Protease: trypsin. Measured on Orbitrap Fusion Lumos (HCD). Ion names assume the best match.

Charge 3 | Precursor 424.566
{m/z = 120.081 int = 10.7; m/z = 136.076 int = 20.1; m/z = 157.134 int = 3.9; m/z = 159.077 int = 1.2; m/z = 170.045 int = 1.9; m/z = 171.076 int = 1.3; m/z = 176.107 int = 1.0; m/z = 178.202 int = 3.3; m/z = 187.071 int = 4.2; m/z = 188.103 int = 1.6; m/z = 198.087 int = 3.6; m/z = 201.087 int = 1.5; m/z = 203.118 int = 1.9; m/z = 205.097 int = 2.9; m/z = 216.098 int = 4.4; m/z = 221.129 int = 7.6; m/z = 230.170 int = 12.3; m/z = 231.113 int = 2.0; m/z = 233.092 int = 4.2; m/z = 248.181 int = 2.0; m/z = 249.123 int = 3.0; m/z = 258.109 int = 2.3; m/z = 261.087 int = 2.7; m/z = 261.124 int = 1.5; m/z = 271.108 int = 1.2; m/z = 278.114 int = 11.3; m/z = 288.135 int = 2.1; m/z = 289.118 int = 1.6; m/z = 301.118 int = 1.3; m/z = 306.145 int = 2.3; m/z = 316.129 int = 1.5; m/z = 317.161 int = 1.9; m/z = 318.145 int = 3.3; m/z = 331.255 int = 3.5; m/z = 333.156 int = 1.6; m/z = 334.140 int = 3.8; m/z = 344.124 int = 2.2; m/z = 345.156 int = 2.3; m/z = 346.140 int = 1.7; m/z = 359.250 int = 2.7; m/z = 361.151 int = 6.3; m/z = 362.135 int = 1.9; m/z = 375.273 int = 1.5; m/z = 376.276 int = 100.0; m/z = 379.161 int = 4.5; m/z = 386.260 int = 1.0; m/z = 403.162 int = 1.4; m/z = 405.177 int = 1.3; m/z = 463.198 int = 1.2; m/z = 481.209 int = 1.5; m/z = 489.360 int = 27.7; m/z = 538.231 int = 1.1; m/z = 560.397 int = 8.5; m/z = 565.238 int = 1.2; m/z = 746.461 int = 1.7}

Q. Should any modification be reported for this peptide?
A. Yes, it bears a TMT 6/10/11-plex tag on K9.

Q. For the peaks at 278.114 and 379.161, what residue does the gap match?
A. The peaks are 101.047 apart, matching threonine (T) with residue mass 101.048.

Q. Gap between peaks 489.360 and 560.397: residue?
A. Observed 71.037, residue mass 71.037, matched to alanine (A).

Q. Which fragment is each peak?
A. 120.081: immonium F | 136.076: immonium Y | 159.077: int GE-28 | 187.071: int GE | 188.103: int NT-28 | 198.087: int NT-18 | 201.087: int EA | 205.097: int FG | 216.098: int NT | 221.129: int TF-28 | 230.170: intact tag | 231.113: int TF-18 | 249.123: int TF | 258.109: int GEA | 261.087: b(2)-17 | 278.114: b(2) | 288.135: int TFG-18 | 306.145: int TFG | 316.129: int FGE-18 | 334.140: int FGE | 359.250: y(1)-17 | 361.151: b(3)-18 | 362.135: b(3)-17 | 376.276: y(1) | 379.161: b(3) | 405.177: int FGEA | 489.360: y(2) | 560.397: y(3) | 565.238: b(5)-18 | 746.461: y(5)

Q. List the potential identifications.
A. YNTFGEALK(+229.16)
ID confidence: secure
Alternatives: none found